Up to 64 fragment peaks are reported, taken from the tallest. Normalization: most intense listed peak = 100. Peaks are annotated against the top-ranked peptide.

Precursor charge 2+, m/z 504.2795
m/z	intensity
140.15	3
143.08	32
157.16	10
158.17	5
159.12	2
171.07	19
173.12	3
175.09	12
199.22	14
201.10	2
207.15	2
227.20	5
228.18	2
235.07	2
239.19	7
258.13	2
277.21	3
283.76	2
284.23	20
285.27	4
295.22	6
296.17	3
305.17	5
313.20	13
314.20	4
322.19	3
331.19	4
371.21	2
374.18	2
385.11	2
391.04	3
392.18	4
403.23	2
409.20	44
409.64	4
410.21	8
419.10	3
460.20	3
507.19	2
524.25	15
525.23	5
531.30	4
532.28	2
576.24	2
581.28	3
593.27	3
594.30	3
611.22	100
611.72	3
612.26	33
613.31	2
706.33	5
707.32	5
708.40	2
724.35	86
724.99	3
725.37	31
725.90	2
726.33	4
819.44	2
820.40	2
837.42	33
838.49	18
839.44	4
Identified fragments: 175.09 is y1, 322.19 is y2, 409.20 is y3, 524.25 is y4, 611.22 is y5, 724.35 is y6, 837.42 is y7, 171.07 is b2, 284.23 is b3, 157.16 is y1-H2O, 305.17 is y2-NH3, 392.18 is y3-NH3, 507.19 is y4-NH3, 593.27 is y5-H2O, 594.30 is y5-NH3, 706.33 is y6-H2O, 819.44 is y7-H2O, 820.40 is y7-NH3, 581.28 is b6-H2O, 143.08 is a2, 525.23 is y4 M+1, 838.49 is y7 M+1
Proposed peptide: GLLLSDSFR (prob. 0.99)
Modified residues: none; Theoretical neutral mass: 1006.5447 Da; Mass error: -0.3 ppm; Intensity explained: 67%; Cleavages seen: 7 of 8; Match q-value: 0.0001; Order not fixed by the main ion series: G1-L2

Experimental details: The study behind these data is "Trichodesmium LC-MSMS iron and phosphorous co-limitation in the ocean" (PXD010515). The analysed material came from Trichodesmium erythraeum IMS101. Sample conditions: strain: IMS101. Proteolysis was carried out with trypsin. MS/MS acquired on Orbitrap Fusion. Low-resolution MS/MS; allow 0.5 m/z on fragment masses.